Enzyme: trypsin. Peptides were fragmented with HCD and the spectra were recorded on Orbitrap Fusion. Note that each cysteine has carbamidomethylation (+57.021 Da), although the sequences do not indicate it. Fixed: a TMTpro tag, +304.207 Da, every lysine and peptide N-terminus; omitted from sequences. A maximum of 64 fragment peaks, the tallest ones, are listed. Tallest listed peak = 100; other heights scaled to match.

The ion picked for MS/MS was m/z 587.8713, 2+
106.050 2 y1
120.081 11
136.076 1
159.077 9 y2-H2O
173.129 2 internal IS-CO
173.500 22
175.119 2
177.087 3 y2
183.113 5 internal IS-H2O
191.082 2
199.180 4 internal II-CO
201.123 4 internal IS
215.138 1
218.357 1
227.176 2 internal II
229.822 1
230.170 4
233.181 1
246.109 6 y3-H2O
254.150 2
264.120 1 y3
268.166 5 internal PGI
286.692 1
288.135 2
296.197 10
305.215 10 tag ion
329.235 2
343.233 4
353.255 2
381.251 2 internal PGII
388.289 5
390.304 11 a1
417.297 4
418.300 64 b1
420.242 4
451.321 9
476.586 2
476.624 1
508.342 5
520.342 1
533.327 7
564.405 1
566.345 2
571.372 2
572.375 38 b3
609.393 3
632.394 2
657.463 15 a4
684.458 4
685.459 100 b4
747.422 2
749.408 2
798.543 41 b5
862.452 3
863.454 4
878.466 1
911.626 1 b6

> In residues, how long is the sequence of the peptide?
The peptide has 9 residues.

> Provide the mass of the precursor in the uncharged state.
Neutral mass = 2 × (m/z − 1.00728) = 1173.728 Da.

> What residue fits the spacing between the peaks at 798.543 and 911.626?
Spacing 113.083 -> leucine or isoleucine (L/I), residue mass 113.084.

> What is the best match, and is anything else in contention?
1. IPGIIISAS [confident, 99%]